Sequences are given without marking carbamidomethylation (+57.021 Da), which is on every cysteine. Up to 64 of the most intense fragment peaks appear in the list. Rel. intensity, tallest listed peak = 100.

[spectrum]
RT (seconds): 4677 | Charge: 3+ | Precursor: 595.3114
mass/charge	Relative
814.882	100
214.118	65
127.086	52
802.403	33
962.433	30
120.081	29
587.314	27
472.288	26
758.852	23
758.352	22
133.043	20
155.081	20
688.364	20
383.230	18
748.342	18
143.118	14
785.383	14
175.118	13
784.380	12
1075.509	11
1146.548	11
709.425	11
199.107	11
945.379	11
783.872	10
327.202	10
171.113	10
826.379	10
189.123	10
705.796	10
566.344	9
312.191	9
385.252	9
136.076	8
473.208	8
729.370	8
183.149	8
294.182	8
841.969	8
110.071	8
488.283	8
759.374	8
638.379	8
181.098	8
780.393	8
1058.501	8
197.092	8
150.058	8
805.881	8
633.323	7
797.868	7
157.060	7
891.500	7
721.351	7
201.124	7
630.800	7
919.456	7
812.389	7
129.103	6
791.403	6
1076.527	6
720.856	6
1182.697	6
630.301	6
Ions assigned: y1+ +R (175.12) | y3+ +PL (385.25) | y4+ +S (472.29) | y5+ +D (587.31) | y6+ +T (688.36) | y7+ +N (802.40) | y8+ +C (962.43) | y9+ +L (1075.51) | y10+ +A (1146.55) | y13++ +PTI (729.37) | b2+ +VN (214.12) | b3+ +L (327.20) | b6+ +PTI (638.38) | b7+ +A (709.43) | y7-H2O+ (784.38) | y7-NH3+ (785.38) | y8-NH3++ (473.21) | y9-NH3+ (1058.50) | y13-NH3++ (720.86) | b2-NH3+ (197.09) | internal LPT-H2O (294.18) | internal LPT (312.19) | internal PTIA (383.23) | imm(C(cam)) (133.04)
Peptide candidates:
* VNLPTIALCNTDSPLR | probable, 90%
Backbone bonds with an ion: 11 of 15
Precursor neutral mass: 1782.912 Da
Peptide ends: one end was not made by the enzyme
Stretches of unproven order: V1-N2, P4-I6, P14-L15

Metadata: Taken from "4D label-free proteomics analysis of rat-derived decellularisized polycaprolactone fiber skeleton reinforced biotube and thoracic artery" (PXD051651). Taxon: Rattus norvegicus. Recorded for this sample: material: decellularized polycaprolactone fiber reinforced biotube. Digestion of the proteins employed trypsin. The peptide ions were fragmented by HCD; the mass spectrometer was Orbitrap Fusion.